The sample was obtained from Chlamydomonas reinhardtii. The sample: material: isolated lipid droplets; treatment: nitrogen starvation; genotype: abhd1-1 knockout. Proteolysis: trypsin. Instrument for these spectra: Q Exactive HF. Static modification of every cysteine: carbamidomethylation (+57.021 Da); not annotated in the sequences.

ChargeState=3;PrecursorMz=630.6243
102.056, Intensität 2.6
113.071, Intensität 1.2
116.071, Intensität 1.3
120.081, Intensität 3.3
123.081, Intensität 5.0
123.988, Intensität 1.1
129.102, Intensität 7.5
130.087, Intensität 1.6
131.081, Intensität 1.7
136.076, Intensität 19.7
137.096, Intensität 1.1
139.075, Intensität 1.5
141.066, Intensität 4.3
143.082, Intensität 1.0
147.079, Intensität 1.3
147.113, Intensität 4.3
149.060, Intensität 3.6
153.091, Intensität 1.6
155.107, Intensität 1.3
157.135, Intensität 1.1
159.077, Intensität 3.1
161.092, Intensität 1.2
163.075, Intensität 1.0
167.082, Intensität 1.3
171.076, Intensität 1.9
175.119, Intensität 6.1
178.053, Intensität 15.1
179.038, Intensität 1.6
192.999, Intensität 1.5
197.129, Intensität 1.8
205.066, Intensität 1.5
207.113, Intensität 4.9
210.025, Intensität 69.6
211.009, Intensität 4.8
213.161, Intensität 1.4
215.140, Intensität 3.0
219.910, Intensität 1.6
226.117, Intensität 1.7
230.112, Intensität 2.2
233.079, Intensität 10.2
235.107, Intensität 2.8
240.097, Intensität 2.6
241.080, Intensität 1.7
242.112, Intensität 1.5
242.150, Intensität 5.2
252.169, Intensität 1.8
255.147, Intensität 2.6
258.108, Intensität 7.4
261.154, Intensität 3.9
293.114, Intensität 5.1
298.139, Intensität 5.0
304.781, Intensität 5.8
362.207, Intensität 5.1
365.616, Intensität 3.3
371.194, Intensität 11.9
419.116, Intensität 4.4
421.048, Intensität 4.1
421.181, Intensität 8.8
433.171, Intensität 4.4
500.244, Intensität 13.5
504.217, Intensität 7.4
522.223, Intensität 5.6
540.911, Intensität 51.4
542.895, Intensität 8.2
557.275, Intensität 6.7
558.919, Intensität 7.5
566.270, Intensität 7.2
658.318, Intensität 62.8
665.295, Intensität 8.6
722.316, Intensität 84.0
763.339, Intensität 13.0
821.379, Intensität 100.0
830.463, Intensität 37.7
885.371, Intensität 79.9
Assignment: GTAYELQEIYGM[+15.9949]EQNK - confident
PTMs: oxidation on M12
Chemical formula: C81H124N20O30S
Theoretical neutral mass: 1888.8513 Da
Error: -0.1 ppm
Explained intensity: 54%
Bond coverage: 8 of 15
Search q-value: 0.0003
Protein: RING-type E3 ubiquitin transferase (CHLRE_03g173900v5, A8IE95)
Species: Chlamydomonas reinhardtii
Measured neutral mass: 1888.851 Da
Order not fixed by the main ion series: G1-T2, Y4-E5, L6-I9, M12-Q14
Peak labels: immonium E 102.06, y1-H2O 129.10, y1-NH3 130.09, y2++ 131.08, immonium Y 136.08, b2-H2O 141.07, y1 147.11, b2 159.08, b3 230.11, y2 261.15, int(ELQ) 371.19, y4-H2O 500.24, b5-H2O 504.22, b5 522.22, y6-CH4SO 658.32, y5 665.30, y6 722.32, y7-CH4SO 821.38, y7 885.37